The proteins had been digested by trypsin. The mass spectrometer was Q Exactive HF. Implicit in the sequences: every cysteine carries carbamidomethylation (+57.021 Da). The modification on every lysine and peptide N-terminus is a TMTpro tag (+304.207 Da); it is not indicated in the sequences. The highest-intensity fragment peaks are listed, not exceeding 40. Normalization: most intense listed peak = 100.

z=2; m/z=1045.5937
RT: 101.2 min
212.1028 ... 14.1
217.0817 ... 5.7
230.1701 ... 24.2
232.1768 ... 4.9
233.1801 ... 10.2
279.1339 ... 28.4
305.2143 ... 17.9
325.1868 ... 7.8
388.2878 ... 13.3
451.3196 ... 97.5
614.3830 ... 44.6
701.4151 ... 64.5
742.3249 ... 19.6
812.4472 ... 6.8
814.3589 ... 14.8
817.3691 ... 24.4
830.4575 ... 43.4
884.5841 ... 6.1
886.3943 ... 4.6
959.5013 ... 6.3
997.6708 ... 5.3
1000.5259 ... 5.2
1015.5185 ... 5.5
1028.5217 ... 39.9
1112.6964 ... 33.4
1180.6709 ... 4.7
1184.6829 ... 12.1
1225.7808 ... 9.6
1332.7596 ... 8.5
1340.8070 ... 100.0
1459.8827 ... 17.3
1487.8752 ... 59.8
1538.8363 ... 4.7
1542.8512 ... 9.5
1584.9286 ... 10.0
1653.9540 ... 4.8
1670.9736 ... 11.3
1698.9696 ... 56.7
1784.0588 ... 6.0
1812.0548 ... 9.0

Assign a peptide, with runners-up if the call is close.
{"FKLDLDFPNLPY": "confident, 99%"}

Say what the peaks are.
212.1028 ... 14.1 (?)
217.0817 ... 5.7 (?)
230.1701 ... 24.2 (?)
232.1768 ... 4.9 (?)
233.1801 ... 10.2 (?)
279.1339 ... 28.4 (y2)
305.2143 ... 17.9 (whole tag)
325.1868 ... 7.8 (internal PNL)
388.2878 ... 13.3 (?)
451.3196 ... 97.5 (?)
614.3830 ... 44.6 (?)
701.4151 ... 64.5 (?)
742.3249 ... 19.6 (?)
812.4472 ... 6.8 (?)
814.3589 ... 14.8 (?)
817.3691 ... 24.4 (?)
830.4575 ... 43.4 (?)
884.5841 ... 6.1 (b2)
886.3943 ... 4.6 (?)
959.5013 ... 6.3 (?)
997.6708 ... 5.3 (b3)
1000.5259 ... 5.2 (?)
1015.5185 ... 5.5 (?)
1028.5217 ... 39.9 (?)
1112.6964 ... 33.4 (b4)
1180.6709 ... 4.7 (?)
1184.6829 ... 12.1 (?)
1225.7808 ... 9.6 (b5)
1332.7596 ... 8.5 (?)
1340.8070 ... 100.0 (b6)
1459.8827 ... 17.3 (a7)
1487.8752 ... 59.8 (b7)
1538.8363 ... 4.7 (?)
1542.8512 ... 9.5 (?)
1584.9286 ... 10.0 (b8)
1653.9540 ... 4.8 (?)
1670.9736 ... 11.3 (a9)
1698.9696 ... 56.7 (b9)
1784.0588 ... 6.0 (a10)
1812.0548 ... 9.0 (b10)

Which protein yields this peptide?
Glutathione S-transferase Mu 5 (Gstm5, Q9Z1B2), residues 55 to 66 (other genes whose proteins hold it: 1).